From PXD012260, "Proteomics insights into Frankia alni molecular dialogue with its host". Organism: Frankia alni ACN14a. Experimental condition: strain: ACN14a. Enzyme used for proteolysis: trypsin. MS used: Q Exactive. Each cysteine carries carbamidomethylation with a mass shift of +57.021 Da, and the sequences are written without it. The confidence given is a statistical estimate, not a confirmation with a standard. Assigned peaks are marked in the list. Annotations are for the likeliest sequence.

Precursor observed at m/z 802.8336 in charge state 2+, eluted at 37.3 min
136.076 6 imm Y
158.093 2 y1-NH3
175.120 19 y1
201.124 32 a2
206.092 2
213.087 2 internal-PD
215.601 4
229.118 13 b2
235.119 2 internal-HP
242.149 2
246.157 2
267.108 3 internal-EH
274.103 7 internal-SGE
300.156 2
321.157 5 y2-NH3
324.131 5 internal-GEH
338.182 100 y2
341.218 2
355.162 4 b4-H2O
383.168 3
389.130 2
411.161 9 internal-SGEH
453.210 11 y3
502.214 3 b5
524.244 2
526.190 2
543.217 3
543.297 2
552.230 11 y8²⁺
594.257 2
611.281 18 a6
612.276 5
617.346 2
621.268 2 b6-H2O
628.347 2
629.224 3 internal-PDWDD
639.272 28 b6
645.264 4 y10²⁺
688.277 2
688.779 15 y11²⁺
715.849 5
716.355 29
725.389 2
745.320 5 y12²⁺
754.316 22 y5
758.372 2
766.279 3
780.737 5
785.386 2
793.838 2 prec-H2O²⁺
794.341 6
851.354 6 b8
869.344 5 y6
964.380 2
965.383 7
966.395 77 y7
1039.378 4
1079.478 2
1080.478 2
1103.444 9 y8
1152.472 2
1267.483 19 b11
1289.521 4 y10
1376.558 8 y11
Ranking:
1. DISGEHPDWDDYR | 0.99
Mods: none
Molecular formula: C69H93N19O26
Calculated monoisotopic mass: 1603.6539 Da
Intensity explained: 81%
Protein's organism: Frankia alni